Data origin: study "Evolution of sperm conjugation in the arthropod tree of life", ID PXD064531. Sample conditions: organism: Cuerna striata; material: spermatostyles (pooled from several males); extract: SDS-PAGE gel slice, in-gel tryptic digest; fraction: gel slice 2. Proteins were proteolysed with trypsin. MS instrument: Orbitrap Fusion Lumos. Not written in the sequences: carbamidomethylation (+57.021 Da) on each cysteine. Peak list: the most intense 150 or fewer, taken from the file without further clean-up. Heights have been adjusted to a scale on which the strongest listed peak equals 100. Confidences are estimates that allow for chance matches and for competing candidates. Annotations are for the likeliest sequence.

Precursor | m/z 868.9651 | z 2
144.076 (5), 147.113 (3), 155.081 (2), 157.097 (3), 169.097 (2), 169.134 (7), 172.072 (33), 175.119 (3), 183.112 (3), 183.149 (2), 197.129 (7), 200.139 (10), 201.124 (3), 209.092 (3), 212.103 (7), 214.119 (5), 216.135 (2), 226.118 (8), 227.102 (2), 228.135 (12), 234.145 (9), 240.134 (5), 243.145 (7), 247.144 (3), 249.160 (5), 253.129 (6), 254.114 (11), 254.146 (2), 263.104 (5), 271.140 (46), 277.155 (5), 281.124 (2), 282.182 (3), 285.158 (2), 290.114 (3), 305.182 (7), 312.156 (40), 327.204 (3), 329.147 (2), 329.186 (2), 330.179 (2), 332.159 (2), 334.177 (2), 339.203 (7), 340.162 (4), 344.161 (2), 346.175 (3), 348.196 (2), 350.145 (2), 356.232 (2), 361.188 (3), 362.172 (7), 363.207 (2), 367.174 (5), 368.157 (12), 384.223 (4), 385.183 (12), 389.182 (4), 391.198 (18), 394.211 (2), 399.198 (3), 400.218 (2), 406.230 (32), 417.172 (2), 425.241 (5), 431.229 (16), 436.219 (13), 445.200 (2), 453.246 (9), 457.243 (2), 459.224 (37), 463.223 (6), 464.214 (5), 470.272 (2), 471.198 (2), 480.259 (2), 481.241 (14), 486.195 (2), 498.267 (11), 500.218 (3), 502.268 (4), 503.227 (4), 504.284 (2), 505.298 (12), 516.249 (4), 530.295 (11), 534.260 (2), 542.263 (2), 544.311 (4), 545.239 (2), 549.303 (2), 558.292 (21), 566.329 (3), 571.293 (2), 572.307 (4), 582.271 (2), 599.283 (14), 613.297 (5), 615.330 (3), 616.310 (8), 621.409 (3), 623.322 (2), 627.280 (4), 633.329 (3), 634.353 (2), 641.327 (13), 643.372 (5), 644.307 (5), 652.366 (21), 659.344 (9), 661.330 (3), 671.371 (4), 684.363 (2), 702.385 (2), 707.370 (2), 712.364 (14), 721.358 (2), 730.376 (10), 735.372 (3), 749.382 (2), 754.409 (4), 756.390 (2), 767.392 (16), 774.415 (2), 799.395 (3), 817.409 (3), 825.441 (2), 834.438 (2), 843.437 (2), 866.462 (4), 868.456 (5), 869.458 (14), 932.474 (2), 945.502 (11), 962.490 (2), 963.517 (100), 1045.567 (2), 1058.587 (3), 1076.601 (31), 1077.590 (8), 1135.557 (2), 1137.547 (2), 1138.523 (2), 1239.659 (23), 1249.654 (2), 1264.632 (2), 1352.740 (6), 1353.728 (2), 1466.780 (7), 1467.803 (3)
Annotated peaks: 963.517: y9; 271.140: b3; 312.156: internal-PVD; 459.224: internal-PVDF; 172.072: b2; 406.230: y4; 1076.601: y10; 1239.659: y11; 558.292: internal-PVDFV; 652.366: y6; 391.198: internal-NLY; 767.392: y7; 481.241: b5-17; 228.135: internal-NL; 385.183: b4; 368.157: b4-17; 505.298: y5; 254.114: b3-17; 498.267: b5; 530.295: y10-17^2; 945.502: y9-18; 200.139: internal-NL-28; 659.344: internal-PVDFVT; 234.145: y2; 362.172: internal-VDF; 243.145: a3; 1466.780: y13; 197.129: internal-PV; 305.182: y3; 169.134: internal-PV-28; 1352.740: y12; 253.129: b3-18; 277.155: internal-LY; 425.241: internal-LPVD; 144.076: a2; 214.119: internal-VN; 249.160: internal-LY-28; 263.104: internal-DF; 644.307: b6-17; 367.174: b4-18; 866.462: y8; 384.223: internal-GVNL; 327.204: internal-VNL; 147.113: y1; 1058.587: y10-18; 157.097: internal-GV; 183.112: internal-VT-18; 661.330: b6; 201.124: internal-VT; 247.144: internal-FV; 634.353: y6-18; 480.259: b5-18; 470.272: a5; 749.382: y7-18; 504.284: internal-NLYL; 216.135: y2-18; 774.415: b7
Peptide: NGVNLYLPVDFVTASK, probability 99%
Modified residues: none
Elemental formula: C80H125N19O24
Calculated mass: 1735.9145 Da
Error: +0.7 ppm
Measured neutral mass: 1735.916 Da
Stretches of unproven order: N1-G2